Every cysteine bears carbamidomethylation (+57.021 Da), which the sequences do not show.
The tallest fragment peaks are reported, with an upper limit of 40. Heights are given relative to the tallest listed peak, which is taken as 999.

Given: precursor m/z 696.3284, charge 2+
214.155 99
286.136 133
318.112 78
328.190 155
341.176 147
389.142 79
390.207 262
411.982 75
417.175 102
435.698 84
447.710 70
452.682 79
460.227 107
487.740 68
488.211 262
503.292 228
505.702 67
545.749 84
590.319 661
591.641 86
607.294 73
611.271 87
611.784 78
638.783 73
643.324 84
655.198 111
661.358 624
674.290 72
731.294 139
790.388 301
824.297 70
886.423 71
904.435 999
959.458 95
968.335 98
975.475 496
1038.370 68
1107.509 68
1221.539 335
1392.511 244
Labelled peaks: 390.21 -> y4 | 503.29 -> y5 +L | 590.32 -> y6 +S | 661.36 -> y7 +A | 790.39 -> y8 +E | 904.44 -> y9 +N | 975.48 -> y10 +A | 1221.54 -> y12 +DM | 611.27 -> y12(2+) | 286.14 -> b3 +AVD | 417.18 -> b4 +M | 488.21 -> b5 +A | 731.29 -> b7 +NE | 886.42 -> y9-H2O
Best match: AVDMANEASLSGAR 99%
Matched intensity: 66%; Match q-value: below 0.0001; Protein: sn-1-specific diacylglycerol lipase ABHD11 (ABHD11, Q3SZ73); Location: 174-187; Taxon: Bos taurus; Order taken from the database: A1-V2, S11-R14

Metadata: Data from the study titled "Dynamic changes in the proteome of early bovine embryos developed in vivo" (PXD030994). Sample organism: Bos taurus. Embryo pools lysed, reduced, alkylated and Trypsin/LysC digested with PreOmics iST kit; one embryo-equivalent (~300 ng) on Aurora C18 nanoLC column, 120 min gradient, timsTOF Pro DDA-PASEF; spectral counting quantification. The sample: strain: Holstein (donor dams); material: pooled embryos; setting: developed in vivo; time: blastocyst. The digest was prepared with trypsin. The spectra were recorded on timsTOF Pro.